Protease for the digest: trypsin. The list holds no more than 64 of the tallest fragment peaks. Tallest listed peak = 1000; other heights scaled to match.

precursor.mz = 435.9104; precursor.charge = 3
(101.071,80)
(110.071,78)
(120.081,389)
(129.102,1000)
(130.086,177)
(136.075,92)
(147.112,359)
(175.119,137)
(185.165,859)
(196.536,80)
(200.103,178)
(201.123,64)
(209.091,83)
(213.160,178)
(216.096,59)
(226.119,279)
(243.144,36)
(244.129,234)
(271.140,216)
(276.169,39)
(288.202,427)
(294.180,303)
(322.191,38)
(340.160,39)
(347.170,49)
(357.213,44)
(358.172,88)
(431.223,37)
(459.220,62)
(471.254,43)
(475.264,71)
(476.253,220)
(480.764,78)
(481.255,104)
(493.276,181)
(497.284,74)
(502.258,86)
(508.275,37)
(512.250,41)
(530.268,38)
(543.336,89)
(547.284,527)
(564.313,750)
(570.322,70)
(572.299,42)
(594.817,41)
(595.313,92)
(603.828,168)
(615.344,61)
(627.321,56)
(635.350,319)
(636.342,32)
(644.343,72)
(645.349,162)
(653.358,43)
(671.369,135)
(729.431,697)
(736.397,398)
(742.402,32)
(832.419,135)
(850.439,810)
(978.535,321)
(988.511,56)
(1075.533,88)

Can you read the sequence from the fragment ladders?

The precursor at m/z 435.9104, charge 3+, has a neutral mass of 1304.709 Da.

y ladder, read from the C-terminal end, beginning with water plus a proton (19.018):
y1 147.112: +128.094 = K
y2 294.180: +147.068 = F
y4 493.276: +199.096 = a gap (could be A + Q, in either order)
y5 564.313: +71.037 = A
y6 635.350: +71.037 = A
y7 736.397: +101.047 = T
y8 850.439: +114.042 = N
y9 978.535: +128.096 = K
Delta (MH+ - last y): 327.18 = residues left unassigned

b-ion ladder, read starting at the N-terminus, from a single proton (1.007):
b2 213.160: +212.153 = a gap (could be L/I + V, in either order)
b? 570.322: +357.162 = residues left unassigned
b? 671.369: +101.047 = T
b? 742.402: +71.033 = A

The complement of y 978.535 lies 115.03 from b 213.160: D

Together the steps give [212.153 Da]DKNTAA[199.096 Da]FK, with each open stretch written as its mass.

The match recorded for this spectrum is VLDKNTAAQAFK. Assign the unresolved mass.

212.153: VL, 212.152 by calculation
199.096: QA, 199.096 by calculation
Its calculated mass is 1304.709 Da, and the precursor gives 1304.709.

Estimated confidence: 99%
Assigned peaks:
y1-H2O	129.10
a2	185.17
y8	850.44
y5	564.31
y10²⁺	547.28
y7	736.40
F immonium	120.08
y1	147.11
y9	978.54
y6	635.35
y2	294.18
int. DK	244.13
y4-NH3	476.25
int. AAQ	271.14
y4	493.28
b2	213.16
int. AQ	200.10
y1-NH3	130.09
y11²⁺	603.83
b6	671.37
y9-NH3²⁺	481.26
y11-NH3²⁺	595.31
int. DKN	358.17
Q immonium	101.07
y9-H2O²⁺	480.76
y4-H2O	475.26
b5	570.32
int. DKNT	459.22
int. NT	216.10
int. QAF	347.17
int. LDK	357.21
b9²⁺	471.25
b6-H2O	653.36
y11-H2O²⁺	594.82
y2-H2O	276.17
int. KN	243.14
b7	742.40